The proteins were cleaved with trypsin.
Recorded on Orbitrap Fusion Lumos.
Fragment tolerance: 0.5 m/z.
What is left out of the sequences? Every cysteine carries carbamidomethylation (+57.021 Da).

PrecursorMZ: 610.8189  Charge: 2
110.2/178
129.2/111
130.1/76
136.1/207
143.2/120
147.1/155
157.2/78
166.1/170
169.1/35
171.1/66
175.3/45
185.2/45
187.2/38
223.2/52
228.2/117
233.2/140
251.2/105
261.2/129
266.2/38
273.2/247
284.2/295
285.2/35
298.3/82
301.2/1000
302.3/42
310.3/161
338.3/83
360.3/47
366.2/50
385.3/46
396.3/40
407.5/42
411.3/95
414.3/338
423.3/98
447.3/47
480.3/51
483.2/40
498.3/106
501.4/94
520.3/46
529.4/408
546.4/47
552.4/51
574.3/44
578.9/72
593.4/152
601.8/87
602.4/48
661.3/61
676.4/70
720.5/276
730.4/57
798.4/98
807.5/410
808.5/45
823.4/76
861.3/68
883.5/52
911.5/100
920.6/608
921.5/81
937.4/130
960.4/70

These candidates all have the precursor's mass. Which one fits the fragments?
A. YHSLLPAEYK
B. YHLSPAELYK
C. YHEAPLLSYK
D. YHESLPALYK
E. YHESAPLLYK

Chosen: B (YHLSPAELYK). Totals of matched b and y ions: 9 for A, 14 for B, 10 for C, 9 for D and 9 for E.

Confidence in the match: very high, 99%
Peak annotations:
m/z 301.2: b2
m/z 920.6: y8
m/z 807.5: y7
m/z 529.4: y9^2+
m/z 414.3: b3
m/z 284.2: b2-NH3
m/z 720.5: y6
m/z 273.2: a2
m/z 110.2: Imm-H
m/z 310.3: y2
m/z 147.1: y1
m/z 129.2: y1-H2O
m/z 911.5: b8
m/z 798.4: b7
m/z 423.3: y3
m/z 501.4: b4
m/z 601.8: prec-H2O^2+
m/z 921.5: y8 iso1
m/z 552.4: y4
m/z 808.5: y7 iso1
m/z 396.3: b3-H2O
m/z 483.2: b4-H2O